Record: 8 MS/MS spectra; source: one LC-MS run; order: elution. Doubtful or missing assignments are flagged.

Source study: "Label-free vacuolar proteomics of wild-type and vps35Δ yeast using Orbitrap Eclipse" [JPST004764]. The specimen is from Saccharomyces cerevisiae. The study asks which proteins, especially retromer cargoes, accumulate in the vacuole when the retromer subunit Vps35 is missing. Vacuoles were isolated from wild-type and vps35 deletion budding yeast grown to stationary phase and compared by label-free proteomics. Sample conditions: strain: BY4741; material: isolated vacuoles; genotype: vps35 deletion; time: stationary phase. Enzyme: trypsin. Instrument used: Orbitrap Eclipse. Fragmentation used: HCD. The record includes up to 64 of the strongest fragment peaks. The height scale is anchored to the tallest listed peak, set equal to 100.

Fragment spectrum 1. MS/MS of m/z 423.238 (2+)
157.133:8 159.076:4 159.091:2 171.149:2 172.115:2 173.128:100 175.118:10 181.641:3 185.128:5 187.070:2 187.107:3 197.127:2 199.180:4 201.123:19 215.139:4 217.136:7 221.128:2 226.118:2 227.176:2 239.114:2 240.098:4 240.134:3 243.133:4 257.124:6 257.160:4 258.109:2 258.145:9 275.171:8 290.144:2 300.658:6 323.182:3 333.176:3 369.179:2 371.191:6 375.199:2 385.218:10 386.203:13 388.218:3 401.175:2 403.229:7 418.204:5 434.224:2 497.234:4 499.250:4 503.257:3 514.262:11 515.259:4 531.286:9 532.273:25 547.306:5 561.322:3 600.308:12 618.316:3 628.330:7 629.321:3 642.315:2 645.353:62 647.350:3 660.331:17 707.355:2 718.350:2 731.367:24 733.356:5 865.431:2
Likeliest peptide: SLLEQQK (prob. 75%); something unlisted (prob. 25%)
Measured neutral mass: 844.461 Da
Labelled peaks: 173.128 = a2, 199.180 = internal-LL-28, 201.123 = b2, 215.139 = internal-LE-28, 227.176 = internal-LL, 240.098 = internal-EQ-18, 243.133 = internal-LE, 257.124 = internal-QQ, 257.160 = y2-18, 258.109 = internal-EQ, 258.145 = y2-17, 275.171 = y2, 323.182 = y5^2+, 371.191 = internal-LEQ, 385.218 = y3-18, 386.203 = y3-17, 403.229 = y3, 499.250 = internal-LEQQ, 514.262 = y4-18, 532.273 = y4, 628.330 = y5-17, 645.353 = y5

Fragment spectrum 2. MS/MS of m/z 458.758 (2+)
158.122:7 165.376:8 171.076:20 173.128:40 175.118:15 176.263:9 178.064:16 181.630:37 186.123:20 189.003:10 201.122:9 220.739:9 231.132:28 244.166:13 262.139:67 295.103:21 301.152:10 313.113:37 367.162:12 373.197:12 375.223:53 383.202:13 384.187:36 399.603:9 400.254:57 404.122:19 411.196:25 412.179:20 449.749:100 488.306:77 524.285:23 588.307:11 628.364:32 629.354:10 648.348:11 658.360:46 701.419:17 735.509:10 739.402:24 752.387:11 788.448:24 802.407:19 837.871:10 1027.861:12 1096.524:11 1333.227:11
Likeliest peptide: QSNVLLDK (prob. 95%)
Calculated mass: 915.5025 Da | Organism: Saccharomyces cerevisiae | Measured neutral mass: 915.501 Da | Order not shown by the fragments: N3-V4, D7-K8
Labelled peaks: 262.139 = y2, 301.152 = internal-SNV, 313.113 = b3-17, 375.223 = y3, 411.196 = b4-18, 412.179 = b4-17, 449.749 = precursor-18^2+, 488.306 = y4, 524.285 = b5-18, 701.419 = y6, 752.387 = b7-18, 788.448 = y7

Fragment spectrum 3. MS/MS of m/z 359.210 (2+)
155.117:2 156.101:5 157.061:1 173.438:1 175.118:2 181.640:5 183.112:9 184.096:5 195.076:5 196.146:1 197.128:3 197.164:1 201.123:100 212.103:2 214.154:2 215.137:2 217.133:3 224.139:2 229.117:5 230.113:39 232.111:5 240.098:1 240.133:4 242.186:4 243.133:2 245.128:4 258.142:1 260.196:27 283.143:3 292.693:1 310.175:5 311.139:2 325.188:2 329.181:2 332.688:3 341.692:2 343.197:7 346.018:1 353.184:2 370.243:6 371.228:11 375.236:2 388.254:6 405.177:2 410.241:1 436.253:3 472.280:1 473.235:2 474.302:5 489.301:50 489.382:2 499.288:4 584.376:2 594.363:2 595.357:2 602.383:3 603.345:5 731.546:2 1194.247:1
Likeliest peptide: none found
Measured neutral mass: 716.405 Da

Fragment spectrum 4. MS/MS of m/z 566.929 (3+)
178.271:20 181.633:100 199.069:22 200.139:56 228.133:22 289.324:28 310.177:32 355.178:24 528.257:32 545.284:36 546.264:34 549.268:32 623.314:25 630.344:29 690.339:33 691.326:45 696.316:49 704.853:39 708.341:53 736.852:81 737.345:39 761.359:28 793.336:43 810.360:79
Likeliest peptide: QPHVTYYNEEQYK (prob. 90%)
Calculated mass: 1697.7686 Da | Organism: Saccharomyces cerevisiae | Measured neutral mass: 1697.765 Da | Order not shown by the fragments: Q1-P2, H3-Y7, E9-Q11, Y12-K13
Labelled peaks: 310.177 = y2, 545.284 = b5-18, 546.264 = b5-17, 549.268 = y4-18, 696.316 = y5, 708.341 = b6-18, 737.345 = y11^2+, 761.359 = internal-PHVTYY, 793.336 = y6-17, 810.360 = y6

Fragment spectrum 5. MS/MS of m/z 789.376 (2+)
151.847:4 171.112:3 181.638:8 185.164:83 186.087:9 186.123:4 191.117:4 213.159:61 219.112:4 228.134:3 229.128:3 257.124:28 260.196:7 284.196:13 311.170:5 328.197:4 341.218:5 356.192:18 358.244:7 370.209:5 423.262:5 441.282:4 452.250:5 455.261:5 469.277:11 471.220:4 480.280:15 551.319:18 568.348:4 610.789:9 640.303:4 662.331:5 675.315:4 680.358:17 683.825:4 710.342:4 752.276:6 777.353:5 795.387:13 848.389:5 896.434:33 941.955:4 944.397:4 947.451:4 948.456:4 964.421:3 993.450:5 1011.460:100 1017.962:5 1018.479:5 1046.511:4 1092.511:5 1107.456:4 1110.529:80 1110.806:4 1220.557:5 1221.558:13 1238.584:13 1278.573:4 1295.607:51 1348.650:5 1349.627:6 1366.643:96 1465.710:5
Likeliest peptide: none found
Measured neutral mass: 1576.737 Da

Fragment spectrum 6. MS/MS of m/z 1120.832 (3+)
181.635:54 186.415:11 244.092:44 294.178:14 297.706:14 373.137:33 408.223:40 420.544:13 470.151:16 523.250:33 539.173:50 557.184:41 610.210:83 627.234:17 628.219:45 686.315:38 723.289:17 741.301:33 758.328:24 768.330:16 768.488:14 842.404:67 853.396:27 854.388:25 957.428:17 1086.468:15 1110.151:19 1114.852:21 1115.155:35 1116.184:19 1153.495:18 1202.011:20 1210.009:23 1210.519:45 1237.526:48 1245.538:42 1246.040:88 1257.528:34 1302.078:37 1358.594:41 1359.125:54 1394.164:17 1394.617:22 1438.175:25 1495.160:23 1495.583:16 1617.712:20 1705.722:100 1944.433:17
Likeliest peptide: unassigned
Measured neutral mass: 3359.474 Da

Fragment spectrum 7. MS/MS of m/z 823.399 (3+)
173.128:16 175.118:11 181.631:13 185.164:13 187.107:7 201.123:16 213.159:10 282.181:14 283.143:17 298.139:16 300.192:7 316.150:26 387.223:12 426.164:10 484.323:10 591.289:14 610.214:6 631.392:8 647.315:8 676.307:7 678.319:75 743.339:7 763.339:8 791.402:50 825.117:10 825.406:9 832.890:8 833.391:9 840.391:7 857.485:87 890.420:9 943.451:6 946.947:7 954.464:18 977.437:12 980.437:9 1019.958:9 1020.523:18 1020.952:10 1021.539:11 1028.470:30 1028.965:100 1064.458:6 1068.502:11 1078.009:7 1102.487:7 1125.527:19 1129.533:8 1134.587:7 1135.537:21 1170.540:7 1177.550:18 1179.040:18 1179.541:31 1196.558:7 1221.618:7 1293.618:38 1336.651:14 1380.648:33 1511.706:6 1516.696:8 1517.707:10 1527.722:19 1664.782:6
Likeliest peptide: no confident match
Measured neutral mass: 2467.175 Da

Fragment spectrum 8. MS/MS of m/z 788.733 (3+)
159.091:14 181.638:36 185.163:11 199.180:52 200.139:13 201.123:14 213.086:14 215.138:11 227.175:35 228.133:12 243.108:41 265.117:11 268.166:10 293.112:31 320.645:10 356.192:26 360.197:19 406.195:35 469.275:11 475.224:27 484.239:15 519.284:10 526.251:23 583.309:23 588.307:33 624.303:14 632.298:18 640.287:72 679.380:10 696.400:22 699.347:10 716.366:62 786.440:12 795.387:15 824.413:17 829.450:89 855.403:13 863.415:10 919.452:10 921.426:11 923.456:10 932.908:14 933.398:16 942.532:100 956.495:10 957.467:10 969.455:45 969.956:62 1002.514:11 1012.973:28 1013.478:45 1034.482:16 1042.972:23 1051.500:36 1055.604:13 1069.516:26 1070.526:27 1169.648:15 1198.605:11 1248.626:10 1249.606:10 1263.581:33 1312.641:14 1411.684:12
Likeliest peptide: LLLSPDQWYC[+57.0215]IDKLEDLSR (prob. 90%)
Calculated mass: 2363.1831 Da | Organism: Saccharomyces cerevisiae | Measured neutral mass: 2363.177 Da | Order not shown by the fragments: P5-D6, Q7-W8, C10-R19
Labelled peaks: 159.091 = Imm-W, 199.180 = a2, 227.175 = b2, 863.415 = y13^2+, 969.455 = y15^2+, 969.956 = y15^2+ M+1, 1012.973 = y16^2+, 1013.478 = y16^2+ M+1, 1069.516 = y17^2+, 1248.626 = y10, 1411.684 = y11